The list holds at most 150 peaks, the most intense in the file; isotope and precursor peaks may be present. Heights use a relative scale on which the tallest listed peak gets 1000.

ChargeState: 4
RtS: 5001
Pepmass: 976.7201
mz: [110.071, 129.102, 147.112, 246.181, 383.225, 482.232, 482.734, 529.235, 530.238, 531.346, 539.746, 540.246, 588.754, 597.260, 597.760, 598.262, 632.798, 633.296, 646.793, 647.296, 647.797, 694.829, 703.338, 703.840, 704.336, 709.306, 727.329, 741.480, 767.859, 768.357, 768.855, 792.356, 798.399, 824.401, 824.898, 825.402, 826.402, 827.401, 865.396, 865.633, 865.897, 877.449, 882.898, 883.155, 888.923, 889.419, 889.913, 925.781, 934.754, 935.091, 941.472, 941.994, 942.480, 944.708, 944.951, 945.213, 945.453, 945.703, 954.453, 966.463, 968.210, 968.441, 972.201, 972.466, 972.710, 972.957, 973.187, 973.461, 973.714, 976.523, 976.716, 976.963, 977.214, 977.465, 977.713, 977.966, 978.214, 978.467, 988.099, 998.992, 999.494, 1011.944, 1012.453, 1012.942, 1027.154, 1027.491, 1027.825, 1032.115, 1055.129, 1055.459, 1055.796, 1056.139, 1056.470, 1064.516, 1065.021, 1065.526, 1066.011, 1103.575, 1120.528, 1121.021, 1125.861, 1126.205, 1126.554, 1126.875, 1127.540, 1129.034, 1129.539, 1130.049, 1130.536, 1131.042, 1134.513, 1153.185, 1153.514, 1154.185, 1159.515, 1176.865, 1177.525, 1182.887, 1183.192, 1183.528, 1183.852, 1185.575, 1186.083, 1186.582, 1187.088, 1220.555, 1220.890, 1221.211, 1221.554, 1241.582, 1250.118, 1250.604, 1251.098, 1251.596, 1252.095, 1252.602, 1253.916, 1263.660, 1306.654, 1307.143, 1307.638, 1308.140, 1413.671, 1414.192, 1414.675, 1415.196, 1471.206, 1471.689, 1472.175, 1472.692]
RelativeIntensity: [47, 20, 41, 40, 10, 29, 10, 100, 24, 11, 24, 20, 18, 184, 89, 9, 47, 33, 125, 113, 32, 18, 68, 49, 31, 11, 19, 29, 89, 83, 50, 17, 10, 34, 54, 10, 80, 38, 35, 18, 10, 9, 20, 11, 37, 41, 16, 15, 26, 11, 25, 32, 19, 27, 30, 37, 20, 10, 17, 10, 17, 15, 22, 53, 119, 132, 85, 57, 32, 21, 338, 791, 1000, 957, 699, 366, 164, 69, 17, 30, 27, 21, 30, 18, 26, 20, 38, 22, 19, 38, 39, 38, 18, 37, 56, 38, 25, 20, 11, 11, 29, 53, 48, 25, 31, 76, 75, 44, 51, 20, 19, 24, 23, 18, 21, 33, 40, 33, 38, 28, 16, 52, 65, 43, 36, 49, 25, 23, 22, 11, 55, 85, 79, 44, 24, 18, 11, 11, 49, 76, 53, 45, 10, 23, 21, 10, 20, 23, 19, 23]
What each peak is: y_1 +K at 147.11 | y_2 +V at 246.18 | y_5 +TAL at 531.35 | y_7 +PL at 741.48 | y_10 +C(+57.02)MA at 1103.58 | y_16^2 at 941.47 | y_17^2 +D at 998.99 | y_18^2 +M at 1064.52 | y_19^2 +E at 1129.03 | y_20^2 +L at 1185.58 | y_21^2 +E at 1250.12 | y_22^2 +L at 1306.65 | y_24^2 +DV at 1413.67 | y_25^2 +D at 1471.21 | y_29^3 at 1125.86 | b_4 at 529.24 | b_6 +PT at 727.33 | b_7 +V at 826.40 | b_8^2 +H at 482.23 | b_9^2 +D at 539.75 | b_10^2 +D at 597.26 | b_11^2 +V at 646.79 | b_12^2 +L at 703.34 | b_13^2 +E at 767.86 | b_14^2 +L at 824.40 | b_15^2 +E at 888.92 | b_16^2 +M at 954.45 | b_17^2 +D at 1011.94 | b_26^3 at 1055.13 | y_1-H2O at 129.10 | y_19-NH3^2 at 1120.53 | y_21-NH3^2 at 1241.58 | b_10-NH3^2 at 588.75 | b_12-NH3^2 at 694.83 | p-H2O^4 at 972.20 | p-NH3^4 at 972.47 | p^4 at 976.72 | int. APLT at 383.23 | Imm-H at 110.07 | b_8^2 isotope at 482.73 | b_4 isotope at 530.24 | b_9^2 isotope at 540.25 | b_10^2 isotope at 597.76 | b_10^2 2nd isotope at 598.26 | b_11^2 isotope at 647.30 | b_11^2 2nd isotope at 647.80 | b_12^2 isotope at 703.84 | b_12^2 2nd isotope at 704.34 | b_13^2 isotope at 768.36 | b_13^2 2nd isotope at 768.86 | b_14^2 isotope at 824.90 | b_14^2 2nd isotope at 825.40 | b_7 isotope at 827.40 | b_15^2 isotope at 889.42 | p-NH3^4 isotope at 972.71 | p-NH3^4 2nd isotope at 972.96 | p^4 isotope at 976.96 | p^4 2nd isotope at 977.21 | p^4 3rd isotope at 977.47 | y_17^2 isotope at 999.49 | b_17^2 isotope at 1012.45 | b_26^3 isotope at 1055.46 | b_26^3 2nd isotope at 1055.80 | b_26^3 3rd isotope at 1056.14 | y_18^2 isotope at 1065.02 | y_18^2 2nd isotope at 1065.53 | y_19-NH3^2 isotope at 1121.02 | y_29^3 isotope at 1126.21 | y_19^2 isotope at 1129.54 | y_19^2 2nd isotope at 1130.05 | y_20^2 isotope at 1186.08 | y_20^2 2nd isotope at 1186.58 | y_20^2 3rd isotope at 1187.09
Candidate peptides: {"EQRDPTVHDDVLELEMDELNRHEC(+57.02)MAPLTALVK": "99%"}
Formula: C164H267N47O57S3
Theoretical neutral mass: 3902.8601 Da
Explained intensity: 65%
Cleavages seen: 18 of 32
Organism: Homo sapiens
Observed mass: 3902.851 Da

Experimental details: The sample derives from Homo sapiens. Sample conditions: extract: whole proteome; method: triplex SILAC (light/medium/heavy), basic reversed-phase fractionation, Q Exactive; silac mix: light lenalidomide 1 uM, medium lenalidomide 10 uM, heavy DMSO; fraction: 06. enzyme=trypsin. Tandem mass spectra were obtained by HCD.